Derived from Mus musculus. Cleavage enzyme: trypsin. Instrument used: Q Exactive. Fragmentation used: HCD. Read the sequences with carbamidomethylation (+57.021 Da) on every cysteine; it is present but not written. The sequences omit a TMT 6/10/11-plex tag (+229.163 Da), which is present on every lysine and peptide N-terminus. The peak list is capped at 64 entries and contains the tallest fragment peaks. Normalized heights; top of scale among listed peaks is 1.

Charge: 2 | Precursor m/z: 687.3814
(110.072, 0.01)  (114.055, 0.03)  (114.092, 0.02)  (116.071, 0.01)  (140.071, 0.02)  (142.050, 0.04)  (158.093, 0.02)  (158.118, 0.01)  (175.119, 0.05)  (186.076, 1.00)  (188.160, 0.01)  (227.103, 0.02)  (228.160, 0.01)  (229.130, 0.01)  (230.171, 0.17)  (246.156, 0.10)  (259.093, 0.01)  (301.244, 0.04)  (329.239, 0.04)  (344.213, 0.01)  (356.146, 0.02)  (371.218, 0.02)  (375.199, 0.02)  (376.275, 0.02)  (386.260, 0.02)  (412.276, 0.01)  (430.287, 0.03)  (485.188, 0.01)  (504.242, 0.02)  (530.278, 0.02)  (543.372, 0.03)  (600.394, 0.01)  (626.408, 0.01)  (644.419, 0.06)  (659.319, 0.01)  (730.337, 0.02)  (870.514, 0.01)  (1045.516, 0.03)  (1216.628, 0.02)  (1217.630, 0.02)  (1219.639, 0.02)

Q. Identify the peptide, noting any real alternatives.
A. VTLTPEEEAR
Certainty: 0.99
Other candidates: none in contention

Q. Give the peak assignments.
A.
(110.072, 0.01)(?)  (114.055, 0.03)(?)  (114.092, 0.02)(?)  (116.071, 0.01)(?)  (140.071, 0.02)(?)  (142.050, 0.04)(?)  (158.093, 0.02)(y1-NH3)  (158.118, 0.01)(?)  (175.119, 0.05)(y1)  (186.076, 1.00)(?)  (188.160, 0.01)(?)  (227.103, 0.02)(?)  (228.160, 0.01)(?)  (229.130, 0.01)(y2-NH3)  (230.171, 0.17)(intact tag)  (246.156, 0.10)(y2)  (259.093, 0.01)(?)  (301.244, 0.04)(a1)  (329.239, 0.04)(b1)  (344.213, 0.01)(?)  (356.146, 0.02)(int. PEE)  (371.218, 0.02)(?)  (375.199, 0.02)(y3)  (376.275, 0.02)(?)  (386.260, 0.02)(?)  (412.276, 0.01)(b2-H2O)  (430.287, 0.03)(b2)  (485.188, 0.01)(int. PEEE)  (504.242, 0.02)(y4)  (530.278, 0.02)(?)  (543.372, 0.03)(b3)  (600.394, 0.01)(?)  (626.408, 0.01)(b4-H2O)  (644.419, 0.06)(b4)  (659.319, 0.01)(?)  (730.337, 0.02)(y6)  (870.514, 0.01)(b6)  (1045.516, 0.03)(y9)  (1216.628, 0.02)(?)  (1217.630, 0.02)(?)  (1219.639, 0.02)(?)

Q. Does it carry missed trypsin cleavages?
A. Missed sites: 0.